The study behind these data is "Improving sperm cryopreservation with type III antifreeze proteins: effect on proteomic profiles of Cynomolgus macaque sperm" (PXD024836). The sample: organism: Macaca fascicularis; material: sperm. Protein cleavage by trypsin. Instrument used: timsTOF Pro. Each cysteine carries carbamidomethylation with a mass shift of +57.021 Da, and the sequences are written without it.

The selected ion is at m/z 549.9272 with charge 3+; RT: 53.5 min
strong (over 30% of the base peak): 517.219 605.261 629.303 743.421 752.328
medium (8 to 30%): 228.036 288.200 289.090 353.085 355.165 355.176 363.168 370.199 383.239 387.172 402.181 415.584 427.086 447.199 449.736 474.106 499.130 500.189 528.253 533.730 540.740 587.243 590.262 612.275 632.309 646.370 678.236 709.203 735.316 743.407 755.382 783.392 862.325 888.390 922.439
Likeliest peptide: QVCQLPGLFSYAQH
Probability: 0.65
Measured neutral mass: 1646.760 Da
Matched peaks: 355.18 y3; 402.18 int. CQL; 605.26 y5; 612.28 b5-NH3; 629.30 b5; 735.32 y6-NH3; 752.33 y6; 755.38 a7; 783.39 b7; 922.44 y8